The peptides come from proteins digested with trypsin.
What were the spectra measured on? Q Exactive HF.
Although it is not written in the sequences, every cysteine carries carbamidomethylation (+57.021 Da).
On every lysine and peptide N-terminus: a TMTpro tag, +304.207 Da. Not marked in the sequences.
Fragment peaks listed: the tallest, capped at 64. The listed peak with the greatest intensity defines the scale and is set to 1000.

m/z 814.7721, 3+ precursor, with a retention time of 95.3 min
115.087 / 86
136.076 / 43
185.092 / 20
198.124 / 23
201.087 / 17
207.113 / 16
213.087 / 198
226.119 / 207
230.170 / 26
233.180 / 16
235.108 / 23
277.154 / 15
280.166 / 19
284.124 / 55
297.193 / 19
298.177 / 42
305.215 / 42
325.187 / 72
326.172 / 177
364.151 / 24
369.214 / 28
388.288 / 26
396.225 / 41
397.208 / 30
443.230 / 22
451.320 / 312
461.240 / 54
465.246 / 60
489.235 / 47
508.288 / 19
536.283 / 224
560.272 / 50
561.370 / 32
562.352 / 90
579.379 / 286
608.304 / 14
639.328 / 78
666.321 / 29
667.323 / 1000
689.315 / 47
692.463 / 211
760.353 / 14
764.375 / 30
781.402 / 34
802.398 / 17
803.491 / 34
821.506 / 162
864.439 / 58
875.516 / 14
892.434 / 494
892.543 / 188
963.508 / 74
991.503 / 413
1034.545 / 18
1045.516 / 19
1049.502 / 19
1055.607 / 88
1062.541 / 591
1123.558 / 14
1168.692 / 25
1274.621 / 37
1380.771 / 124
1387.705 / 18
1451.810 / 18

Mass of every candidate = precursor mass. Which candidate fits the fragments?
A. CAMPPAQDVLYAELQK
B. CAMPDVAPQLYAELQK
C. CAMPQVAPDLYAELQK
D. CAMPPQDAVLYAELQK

Final answer: C, CAMPQVAPDLYAELQK.

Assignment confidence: near certain, 99%
Annotation: 136.076 is immonium Y, 185.092 is internal-PD-28, 198.124 is internal-PQ-28, 201.087 is internal-AE, 207.113 is internal-YA-28, 213.087 is internal-PD, 226.119 is internal-PQ, 235.108 is internal-YA, 277.154 is internal-LY, 284.124 is internal-APD, 305.215 is tag ion, 325.187 is internal-PQV, 326.172 is internal-PDL, 364.151 is internal-YAE, 396.225 is internal-PQVA, 397.208 is internal-APDL, 451.320 is y1, 465.246 is b1, 489.235 is internal-PDLY, 508.288 is a2, 536.283 is b2, 560.272 is internal-PDLYA, 561.370 is y2-18, 562.352 is y2-17, 579.379 is y2, 608.304 is internal-PQVAPD, 639.328 is a3, 667.323 is b3, 689.315 is internal-PDLYAE, 692.463 is y3, 764.375 is b4, 803.491 is y4-18, 821.506 is y4, 864.439 is a5, 875.516 is y5-17, 892.434 is b5, 892.543 is y5, 963.508 is a6, 991.503 is b6, 1034.545 is a7, 1045.516 is b7-17, 1055.607 is y6, 1062.541 is b7, 1168.692 is y7, 1274.621 is b9, 1380.771 is y9, 1387.705 is b10, 1451.810 is y10